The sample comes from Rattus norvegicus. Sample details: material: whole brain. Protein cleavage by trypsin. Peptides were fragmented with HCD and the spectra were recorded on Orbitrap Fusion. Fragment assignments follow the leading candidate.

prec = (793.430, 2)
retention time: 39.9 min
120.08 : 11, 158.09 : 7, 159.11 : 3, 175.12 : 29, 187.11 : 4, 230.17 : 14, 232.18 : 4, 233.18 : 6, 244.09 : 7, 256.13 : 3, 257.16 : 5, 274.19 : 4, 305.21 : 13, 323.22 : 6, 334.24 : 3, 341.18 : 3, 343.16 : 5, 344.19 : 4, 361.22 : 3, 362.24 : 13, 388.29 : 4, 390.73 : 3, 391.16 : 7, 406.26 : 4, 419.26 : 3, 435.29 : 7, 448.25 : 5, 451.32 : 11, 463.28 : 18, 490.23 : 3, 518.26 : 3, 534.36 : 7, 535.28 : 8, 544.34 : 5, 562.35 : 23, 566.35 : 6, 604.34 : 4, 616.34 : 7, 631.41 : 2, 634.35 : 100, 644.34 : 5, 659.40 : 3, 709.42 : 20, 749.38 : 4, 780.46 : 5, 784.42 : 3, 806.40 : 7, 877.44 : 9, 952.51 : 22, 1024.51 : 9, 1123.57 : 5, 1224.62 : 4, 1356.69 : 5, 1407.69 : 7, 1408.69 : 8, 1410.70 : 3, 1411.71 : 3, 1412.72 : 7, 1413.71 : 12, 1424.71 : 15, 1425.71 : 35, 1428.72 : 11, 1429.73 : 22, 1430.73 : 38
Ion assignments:
175.12,y1
274.19,y2
361.22,y3
448.25,y4
535.28,y5
634.35,y6
749.38,y7
806.40,y8
877.44,y9
1024.51,y10
1123.57,y11
1224.62,y12
362.24,b1
463.28,b2
562.35,b3
709.42,b4
780.46,b5
952.51,b7
158.09,y1-NH3
257.16,y2-NH3
344.19,y3-NH3
518.26,y5-NH3
616.34,y6-H2O
544.34,b3-H2O
334.24,a1
435.29,a2
534.36,a3
784.42,p-H2O++
159.11,int VS-CO
187.11,int VS
244.09,int AGD
343.16,int AGDV
391.16,int FAGD
120.08,F immonium
305.21,intact tag
First choice: (tmtpro)-GTVFAGDVSSSVR, 99%
PTMs: a TMTpro tag on the N-terminus
Share of listed intensity explained: 61%
Bonds covered: 12 of 12
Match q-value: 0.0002
Precursor neutral mass: 1584.845 Da
Order taken from the database: none